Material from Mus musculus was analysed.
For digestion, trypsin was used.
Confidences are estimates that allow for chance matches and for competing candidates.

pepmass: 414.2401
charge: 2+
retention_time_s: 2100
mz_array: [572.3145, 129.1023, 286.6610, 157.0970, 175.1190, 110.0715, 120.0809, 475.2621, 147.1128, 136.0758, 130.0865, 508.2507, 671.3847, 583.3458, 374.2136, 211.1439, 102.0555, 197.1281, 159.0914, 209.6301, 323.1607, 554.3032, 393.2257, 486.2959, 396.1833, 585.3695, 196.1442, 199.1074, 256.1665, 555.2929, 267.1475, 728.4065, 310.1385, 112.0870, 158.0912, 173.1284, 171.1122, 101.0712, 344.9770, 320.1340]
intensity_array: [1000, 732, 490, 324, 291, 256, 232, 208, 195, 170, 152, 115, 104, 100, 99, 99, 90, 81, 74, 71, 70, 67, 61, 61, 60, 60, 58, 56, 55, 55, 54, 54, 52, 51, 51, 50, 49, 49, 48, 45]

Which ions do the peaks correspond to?
mz,ion
175.12,y1 +R
374.21,y3 +AQ
475.26,y4 +T
572.31,y5 +P
286.66,y5^2+
671.38,y6 +V
157.10,b2 +GV
256.17,b3 +V
158.09,y1-17
554.30,y5-18
555.29,y5-17
129.10,a2
171.11,internal PT-28
197.13,internal VP
199.11,internal PT
101.07,immonium Q
112.09,immonium R-17

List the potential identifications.
1) GVVPTAQR | 0.99